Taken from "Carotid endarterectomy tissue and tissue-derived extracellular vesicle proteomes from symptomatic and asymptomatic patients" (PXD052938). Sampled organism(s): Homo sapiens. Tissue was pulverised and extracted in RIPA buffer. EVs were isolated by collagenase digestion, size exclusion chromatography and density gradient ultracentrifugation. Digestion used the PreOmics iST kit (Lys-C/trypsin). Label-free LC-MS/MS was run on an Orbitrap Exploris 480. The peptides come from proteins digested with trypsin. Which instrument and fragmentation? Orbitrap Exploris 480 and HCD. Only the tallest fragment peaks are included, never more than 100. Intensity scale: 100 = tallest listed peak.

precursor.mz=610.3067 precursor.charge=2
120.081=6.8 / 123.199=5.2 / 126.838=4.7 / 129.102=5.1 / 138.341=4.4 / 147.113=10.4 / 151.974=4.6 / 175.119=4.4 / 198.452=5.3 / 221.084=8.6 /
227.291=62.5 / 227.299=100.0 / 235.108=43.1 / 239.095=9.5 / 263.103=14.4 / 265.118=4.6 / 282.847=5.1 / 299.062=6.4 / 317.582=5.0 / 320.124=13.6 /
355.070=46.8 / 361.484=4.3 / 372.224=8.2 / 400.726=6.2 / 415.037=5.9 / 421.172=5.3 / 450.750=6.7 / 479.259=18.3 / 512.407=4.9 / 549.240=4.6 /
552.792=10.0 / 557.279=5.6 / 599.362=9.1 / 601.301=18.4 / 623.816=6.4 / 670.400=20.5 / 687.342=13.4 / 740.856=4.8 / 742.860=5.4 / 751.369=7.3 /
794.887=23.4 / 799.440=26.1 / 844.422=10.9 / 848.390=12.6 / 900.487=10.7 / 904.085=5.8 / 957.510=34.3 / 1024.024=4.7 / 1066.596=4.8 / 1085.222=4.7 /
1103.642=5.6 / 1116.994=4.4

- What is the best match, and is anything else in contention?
  DFGTEAARPQK
Confidence in the match: near certain, 99%

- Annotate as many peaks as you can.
  120.081  immonium F
129.102  y1-H2O
147.113  y1
235.108  a2
263.103  b2
320.124  b3
372.224  y3
421.172  b4
450.750  y8++
479.259  y9++
552.792  y10++
599.362  y5
601.301  p-H2O++
670.400  y6
799.440  y7
848.390  b8
900.487  y8
957.510  y9

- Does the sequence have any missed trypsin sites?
  None present.

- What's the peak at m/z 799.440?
  The peak at m/z 799.440 comes from y7, that is, the last 7 residues (EAARPQK), charge 1+.